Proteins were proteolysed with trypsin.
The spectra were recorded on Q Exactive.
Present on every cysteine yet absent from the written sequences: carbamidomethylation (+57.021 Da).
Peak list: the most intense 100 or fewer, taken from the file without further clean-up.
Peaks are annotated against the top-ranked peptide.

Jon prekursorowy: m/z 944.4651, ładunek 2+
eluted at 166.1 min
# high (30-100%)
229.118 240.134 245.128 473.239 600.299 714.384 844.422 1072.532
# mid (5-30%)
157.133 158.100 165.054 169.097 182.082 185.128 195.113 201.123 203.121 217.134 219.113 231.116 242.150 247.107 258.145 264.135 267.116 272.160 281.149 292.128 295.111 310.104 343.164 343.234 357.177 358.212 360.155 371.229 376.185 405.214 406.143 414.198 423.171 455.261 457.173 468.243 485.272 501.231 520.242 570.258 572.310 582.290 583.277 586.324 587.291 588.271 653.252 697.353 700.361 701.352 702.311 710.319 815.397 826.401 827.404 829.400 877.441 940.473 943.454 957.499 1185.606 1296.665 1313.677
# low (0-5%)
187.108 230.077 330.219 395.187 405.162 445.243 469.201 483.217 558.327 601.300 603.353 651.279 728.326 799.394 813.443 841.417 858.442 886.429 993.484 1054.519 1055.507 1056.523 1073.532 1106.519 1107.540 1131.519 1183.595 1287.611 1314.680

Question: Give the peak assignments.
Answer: 182.082 = y1 +Y, 281.149 = y2 +V, 187.108 = b2 +VS, 258.145 = b3 +A, 371.229 = b4 +I, 485.272 = b5 +N, 600.299 = b6 +D, 697.353 = b7 +P, 844.422 = b8 +F, 957.499 = b9 +I, 1072.532 = b10 +D, 1185.606 = b11 +L, 1313.677 = b12 +Q, 169.097 = b2-H2O, 240.134 = b3-H2O, 468.243 = b5-NH3, 582.290 = b6-H2O, 583.277 = b6-NH3, 940.473 = b9-NH3, 1054.519 = b10-H2O, 1055.507 = b10-NH3, 343.234 = a4, 272.160 = internal SAI, 343.164 = internal IND, 357.177 = internal DLQ, 358.212 = internal PFI, 360.155 = internal DPF, 376.185 = internal FID, 405.214 = internal LQY, 414.198 = internal AIND, 423.171 = internal QYM, 473.239 = internal DPFI, 520.242 = internal DLQY, 586.324 = internal PFIDL, 714.384 = internal PFIDLQ, 601.300 = b6+i, 1073.532 = b10+i, 1314.680 = b12+i

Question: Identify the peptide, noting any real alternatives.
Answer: VSAINDPFIDLQYMVY
Certainty: 99%